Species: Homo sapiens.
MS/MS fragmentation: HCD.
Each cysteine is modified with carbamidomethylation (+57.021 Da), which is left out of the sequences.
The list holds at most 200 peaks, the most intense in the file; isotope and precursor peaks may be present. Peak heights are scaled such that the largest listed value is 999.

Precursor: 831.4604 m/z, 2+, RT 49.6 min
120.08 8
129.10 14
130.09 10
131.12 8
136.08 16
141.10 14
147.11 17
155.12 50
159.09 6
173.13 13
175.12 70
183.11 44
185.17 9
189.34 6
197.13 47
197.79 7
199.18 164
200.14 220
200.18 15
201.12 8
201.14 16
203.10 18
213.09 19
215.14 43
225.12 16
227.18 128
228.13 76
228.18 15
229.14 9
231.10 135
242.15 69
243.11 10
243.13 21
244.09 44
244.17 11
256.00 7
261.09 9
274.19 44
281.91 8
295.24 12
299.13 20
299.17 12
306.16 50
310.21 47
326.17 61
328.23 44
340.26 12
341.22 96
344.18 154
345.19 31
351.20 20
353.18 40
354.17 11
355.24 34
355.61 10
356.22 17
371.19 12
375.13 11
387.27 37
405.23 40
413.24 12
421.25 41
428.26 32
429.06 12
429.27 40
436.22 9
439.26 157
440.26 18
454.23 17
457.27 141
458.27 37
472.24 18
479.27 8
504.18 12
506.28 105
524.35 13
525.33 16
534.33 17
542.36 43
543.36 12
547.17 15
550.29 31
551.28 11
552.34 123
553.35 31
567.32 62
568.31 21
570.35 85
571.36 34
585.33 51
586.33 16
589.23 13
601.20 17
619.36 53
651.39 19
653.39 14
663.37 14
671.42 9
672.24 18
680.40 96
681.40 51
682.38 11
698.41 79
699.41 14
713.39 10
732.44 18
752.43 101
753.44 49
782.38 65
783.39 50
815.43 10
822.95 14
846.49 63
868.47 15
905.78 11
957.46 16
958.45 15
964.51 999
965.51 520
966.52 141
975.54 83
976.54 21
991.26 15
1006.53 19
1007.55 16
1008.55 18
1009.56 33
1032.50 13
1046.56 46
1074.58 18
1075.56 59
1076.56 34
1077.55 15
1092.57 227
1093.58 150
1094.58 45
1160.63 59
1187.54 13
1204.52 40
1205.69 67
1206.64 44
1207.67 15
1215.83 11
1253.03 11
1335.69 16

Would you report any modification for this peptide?
No modifications to list.

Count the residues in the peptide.
14 residues.

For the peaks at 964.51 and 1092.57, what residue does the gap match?
Between the peaks lies a gap of 128.06, matching glutamine (Q), for which the residue mass is 128.06.

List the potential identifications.
LLTELQPDTTYIVR, probability 99%

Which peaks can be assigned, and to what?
[(175.12, "y1+"), (274.19, "y2+"), (387.27, "y3+"), (651.39, "y5+"), (752.43, "y6+"), (964.51, "y8+"), (1092.57, "y9+"), (227.18, "b2+"), (328.23, "b3+"), (457.27, "b4+"), (570.35, "b5+"), (698.41, "b6+"), (310.21, "b3-H2O+"), (439.26, "b4-H2O+"), (552.34, "b5-H2O+"), (680.40, "b6-H2O+"), (199.18, "a2+"), (429.27, "a4+"), (542.36, "a5+"), (822.95, "parent-NH3++"), (197.13, "int(LT-H2O)"), (203.10, "int(TT)"), (213.09, "int(PD)"), (215.14, "int(LT)"), (225.12, "int(EL-H2O)"), (231.10, "int(TE)"), (242.15, "int(LQ)"), (243.13, "int(EL)"), (326.17, "int(LTE-H2O)"), (344.18, "int(LTE)"), (353.18, "int(ELQ-H2O)"), (371.19, "int(ELQ)"), (454.23, "int(LQPD)"), (472.24, "int(TELQ)"), (136.08, "imm Y"), (200.18, "a2+ iso1"), (228.18, "b2+ iso1"), (345.19, "int(LTE) iso1"), (440.26, "b4-H2O+ iso1"), (458.27, "b4+ iso1"), (543.36, "a5+ iso1"), (553.35, "b5-H2O+ iso1"), (571.36, "b5+ iso1"), (681.40, "b6-H2O+ iso1"), (699.41, "b6+ iso1"), (753.44, "y6+ iso1"), (965.51, "y8+ iso1"), (966.52, "y8+ iso2"), (1093.58, "y9+ iso1"), (1094.58, "y9+ iso2")]

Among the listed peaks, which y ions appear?
y1, y2, y3, y5, y6, y8 and y9.

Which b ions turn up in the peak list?
b2, b3, b4, b5 and b6.

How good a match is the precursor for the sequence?
Calc. m/z 831.4591, error +1.6 ppm.

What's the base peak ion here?
What appears at m/z 964.51 is y8+, namely the last 8 residues (PDTTYIVR), charge 1+.